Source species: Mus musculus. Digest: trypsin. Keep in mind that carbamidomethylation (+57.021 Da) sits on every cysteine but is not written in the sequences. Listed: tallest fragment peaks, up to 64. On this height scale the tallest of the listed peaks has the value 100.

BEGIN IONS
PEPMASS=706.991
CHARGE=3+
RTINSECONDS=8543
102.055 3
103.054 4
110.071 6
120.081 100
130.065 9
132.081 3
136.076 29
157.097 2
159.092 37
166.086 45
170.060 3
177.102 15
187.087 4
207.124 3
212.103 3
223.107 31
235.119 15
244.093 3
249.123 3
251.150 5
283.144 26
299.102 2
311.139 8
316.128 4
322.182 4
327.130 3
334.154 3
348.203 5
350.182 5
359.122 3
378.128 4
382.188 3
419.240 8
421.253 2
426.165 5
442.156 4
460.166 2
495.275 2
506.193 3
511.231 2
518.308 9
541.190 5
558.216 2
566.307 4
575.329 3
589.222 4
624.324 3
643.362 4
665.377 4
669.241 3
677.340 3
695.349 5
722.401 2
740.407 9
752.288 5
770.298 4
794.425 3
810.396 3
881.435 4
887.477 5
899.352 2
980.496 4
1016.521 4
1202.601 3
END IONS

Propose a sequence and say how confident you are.
1. YFDDQTFWEFPHLAVGF, 0.99

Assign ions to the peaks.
{"102.06": "immonium E", "110.07": "immonium H", "120.08": "immonium F", "136.08": "immonium Y", "157.10": "internal-VG", "159.09": "immonium W", "166.09": "y(1)", "207.12": "internal-PH-CO", "223.11": "y(2)", "235.12": "internal-PH", "244.09": "internal-DQ", "249.12": "internal-TF", "251.15": "internal-HL", "283.14": "a(2)", "311.14": "b(2)", "316.13": "internal-WE", "334.15": "internal-FW", "348.20": "internal-PHL", "359.12": "internal-DDQ", "378.13": "internal-FDD", "382.19": "internal-FPH", "419.24": "internal-PHLA", "421.25": "internal-HLAV", "426.17": "b(3)", "460.17": "internal-DDQT", "495.28": "internal-FPHL", "511.23": "internal-EFPH", "518.31": "internal-PHLAV", "541.19": "b(4)", "575.33": "internal-PHLAVG", "643.36": "y(6)", "740.41": "y(7)", "752.29": "b(6)-H2O", "770.30": "b(6)", "887.48": "y(8)", "899.35": "b(7)-H2O", "1016.52": "y(9)", "1202.60": "y(10)"}

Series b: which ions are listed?
b2, b3, b4 and b6.

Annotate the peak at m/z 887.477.
Identity of m/z 887.477: y(8) - the last 8 residues (FPHLAVGF), charge 1+.